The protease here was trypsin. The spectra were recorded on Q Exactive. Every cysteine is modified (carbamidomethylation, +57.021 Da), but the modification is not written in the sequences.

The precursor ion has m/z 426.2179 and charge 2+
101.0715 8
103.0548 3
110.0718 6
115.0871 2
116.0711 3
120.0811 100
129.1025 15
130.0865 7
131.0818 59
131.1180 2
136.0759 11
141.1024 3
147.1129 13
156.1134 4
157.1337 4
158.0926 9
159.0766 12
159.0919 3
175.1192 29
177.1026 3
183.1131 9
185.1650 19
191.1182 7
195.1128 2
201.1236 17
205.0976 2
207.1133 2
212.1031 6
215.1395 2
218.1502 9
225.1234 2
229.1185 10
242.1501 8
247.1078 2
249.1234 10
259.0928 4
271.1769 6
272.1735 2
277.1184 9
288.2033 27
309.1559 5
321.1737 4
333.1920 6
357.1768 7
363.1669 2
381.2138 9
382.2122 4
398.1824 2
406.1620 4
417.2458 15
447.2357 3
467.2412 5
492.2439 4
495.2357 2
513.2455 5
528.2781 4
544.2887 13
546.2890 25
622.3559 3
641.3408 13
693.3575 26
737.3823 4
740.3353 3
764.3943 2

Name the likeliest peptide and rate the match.
* SAFEELR, 99%

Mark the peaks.
120.0811 imm F
131.0818 a(2)
158.0926 y(1)-NH3
159.0766 b(2)
175.1192 y(1)
249.1234 internal FE-CO
259.0928 internal EE
271.1769 y(2)-NH3
277.1184 internal FE
288.2033 y(2)
406.1620 internal FEE
417.2458 y(3)
528.2781 y(4)-H2O
546.2890 y(4)
693.3575 y(5)
764.3943 y(6)

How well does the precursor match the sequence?
m/z calculated: 426.2165. Resulting error: +3.2 ppm.

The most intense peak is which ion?
Ion imm F is the peak at m/z 120.0811: the immonium ion of phenylalanine.

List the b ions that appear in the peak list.
b2.